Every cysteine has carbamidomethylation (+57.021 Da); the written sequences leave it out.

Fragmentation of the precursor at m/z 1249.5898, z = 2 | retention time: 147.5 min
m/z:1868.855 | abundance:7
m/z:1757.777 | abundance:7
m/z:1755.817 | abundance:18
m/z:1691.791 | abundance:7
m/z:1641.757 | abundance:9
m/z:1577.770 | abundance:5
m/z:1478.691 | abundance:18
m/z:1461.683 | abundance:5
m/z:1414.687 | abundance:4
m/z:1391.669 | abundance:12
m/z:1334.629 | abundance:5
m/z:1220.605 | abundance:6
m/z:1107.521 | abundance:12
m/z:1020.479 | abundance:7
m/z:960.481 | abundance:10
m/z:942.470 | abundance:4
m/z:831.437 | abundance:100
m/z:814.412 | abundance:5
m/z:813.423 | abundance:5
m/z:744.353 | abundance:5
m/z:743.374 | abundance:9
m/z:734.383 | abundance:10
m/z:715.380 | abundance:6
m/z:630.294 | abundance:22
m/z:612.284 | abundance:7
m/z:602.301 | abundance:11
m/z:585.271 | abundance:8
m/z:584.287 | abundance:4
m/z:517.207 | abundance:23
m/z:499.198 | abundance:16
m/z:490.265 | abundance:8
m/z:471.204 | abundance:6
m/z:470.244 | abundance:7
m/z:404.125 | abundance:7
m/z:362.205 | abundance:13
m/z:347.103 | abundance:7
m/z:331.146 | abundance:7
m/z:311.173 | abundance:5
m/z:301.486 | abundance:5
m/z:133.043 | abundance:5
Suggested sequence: LGCADIINYSGNLM[+15.9949]EPPFQSQK, probability 99%
PTMs: oxidation on M14
Cleavages seen: 15 of 21
Protein match: Thioredoxin domain-containing protein 9 (TXNDC9, A0A8V0YVE0)
Residues: 178-199
Protein's organism: Gallus gallus
Order taken from the database: L1-C3, A4-D5, P17-F18, S20-K22
Annotated peaks:
m/z:1868.855 | abundance:7 | ann:y16
m/z:1757.777 | abundance:7 | ann:unassigned
m/z:1755.817 | abundance:18 | ann:y15
m/z:1691.791 | abundance:7 | ann:unassigned
m/z:1641.757 | abundance:9 | ann:y14
m/z:1577.770 | abundance:5 | ann:y14-CH4SO
m/z:1478.691 | abundance:18 | ann:y13
m/z:1461.683 | abundance:5 | ann:y13-NH3
m/z:1414.687 | abundance:4 | ann:unassigned
m/z:1391.669 | abundance:12 | ann:b13
m/z:1334.629 | abundance:5 | ann:y11
m/z:1220.605 | abundance:6 | ann:y10
m/z:1107.521 | abundance:12 | ann:b10
m/z:1020.479 | abundance:7 | ann:b9
m/z:960.481 | abundance:10 | ann:y8
m/z:942.470 | abundance:4 | ann:y8-H2O
m/z:831.437 | abundance:100 | ann:y7
m/z:814.412 | abundance:5 | ann:y7-NH3
m/z:813.423 | abundance:5 | ann:y7-H2O
m/z:744.353 | abundance:5 | ann:unassigned
m/z:743.374 | abundance:9 | ann:b7
m/z:734.383 | abundance:10 | ann:y6
m/z:715.380 | abundance:6 | ann:a7
m/z:630.294 | abundance:22 | ann:b6
m/z:612.284 | abundance:7 | ann:b6-H2O
m/z:602.301 | abundance:11 | ann:a6
m/z:585.271 | abundance:8 | ann:unassigned
m/z:584.287 | abundance:4 | ann:unassigned
m/z:517.207 | abundance:23 | ann:b5
m/z:499.198 | abundance:16 | ann:b5-H2O
m/z:490.265 | abundance:8 | ann:y4
m/z:471.204 | abundance:6 | ann:unassigned
m/z:470.244 | abundance:7 | ann:PPFQ internal
m/z:404.125 | abundance:7 | ann:GCAD internal
m/z:362.205 | abundance:13 | ann:y3
m/z:347.103 | abundance:7 | ann:CAD internal
m/z:331.146 | abundance:7 | ann:b3
m/z:311.173 | abundance:5 | ann:unassigned
m/z:301.486 | abundance:5 | ann:unassigned
m/z:133.043 | abundance:5 | ann:C(cam) immonium

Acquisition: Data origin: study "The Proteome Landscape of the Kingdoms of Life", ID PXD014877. The sample: organism: Gallus gallus; fraction: high-pH fraction 7. Digested with trypsin. The mass spectrometer used was Q Exactive, with HCD as the fragmentation method.